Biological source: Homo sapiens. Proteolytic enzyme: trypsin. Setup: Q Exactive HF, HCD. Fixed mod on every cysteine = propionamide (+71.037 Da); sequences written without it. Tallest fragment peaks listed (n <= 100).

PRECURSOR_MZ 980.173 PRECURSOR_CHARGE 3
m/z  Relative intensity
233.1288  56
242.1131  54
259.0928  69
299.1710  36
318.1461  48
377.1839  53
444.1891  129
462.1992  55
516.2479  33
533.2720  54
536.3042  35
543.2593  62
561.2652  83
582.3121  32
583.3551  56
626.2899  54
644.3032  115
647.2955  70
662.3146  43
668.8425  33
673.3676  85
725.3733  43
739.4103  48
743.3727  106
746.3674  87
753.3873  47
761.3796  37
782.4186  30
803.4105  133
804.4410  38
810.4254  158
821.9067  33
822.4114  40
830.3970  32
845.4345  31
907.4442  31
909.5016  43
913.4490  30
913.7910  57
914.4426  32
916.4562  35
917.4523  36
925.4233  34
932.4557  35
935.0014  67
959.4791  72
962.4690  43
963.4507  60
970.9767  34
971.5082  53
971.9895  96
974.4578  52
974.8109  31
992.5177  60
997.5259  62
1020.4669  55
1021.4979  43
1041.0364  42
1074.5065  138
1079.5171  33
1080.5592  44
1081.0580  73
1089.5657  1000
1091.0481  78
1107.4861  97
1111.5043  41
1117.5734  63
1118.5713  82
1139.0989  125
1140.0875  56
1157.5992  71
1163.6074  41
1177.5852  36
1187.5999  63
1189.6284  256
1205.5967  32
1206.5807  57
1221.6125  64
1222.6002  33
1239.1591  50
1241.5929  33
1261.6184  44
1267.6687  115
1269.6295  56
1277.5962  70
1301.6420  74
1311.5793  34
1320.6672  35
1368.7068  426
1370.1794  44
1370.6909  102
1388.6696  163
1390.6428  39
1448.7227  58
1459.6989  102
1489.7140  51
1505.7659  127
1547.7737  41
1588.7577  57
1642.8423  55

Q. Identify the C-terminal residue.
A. R, arginine.

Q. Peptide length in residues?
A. Length: 27 residues.

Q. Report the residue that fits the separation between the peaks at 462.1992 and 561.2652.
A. Spacing 99.0660 -> valine (V), residue mass 99.0684.

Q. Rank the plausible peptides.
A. SGPYGVTVPPDLLHHPNPGSITHLNYR (confident)

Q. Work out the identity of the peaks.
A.
803.4105 y6
1157.5992 y10
1368.7068 y12
1505.7659 y13
753.3873 y13²⁺
1642.8423 y14
821.9067 y14²⁺
935.0014 y16²⁺
992.5177 y17²⁺
1041.0364 y18²⁺
1089.5657 y19²⁺
1139.0989 y20²⁺
1189.6284 y21²⁺
1239.1591 y22²⁺
1267.6687 y23²⁺
242.1131 b3
462.1992 b5
561.2652 b6
662.3146 b7
761.3796 b8
1187.5999 b23²⁺
1080.5592 y19-H2O²⁺
1081.0580 y19-NH3²⁺
444.1891 b5-H2O
543.2593 b6-H2O
644.3032 b7-H2O
743.3727 b8-H2O
959.4791 b19-H2O²⁺
533.2720 a6
318.1461 internal-GPY
673.3676 internal-PPDLLH
822.4114 y14²⁺ isotope

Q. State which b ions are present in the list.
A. b3, b5, b6, b7, b8 and b23.

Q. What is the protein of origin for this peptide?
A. Mediator of RNA polymerase II transcription subunit 12 (MED12, Q93074), residues 1809 to 1835.

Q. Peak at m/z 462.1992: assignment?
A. The m/z 462.1992 peak is b5, meaning the first 5 residues (SGPYG), charge 1+.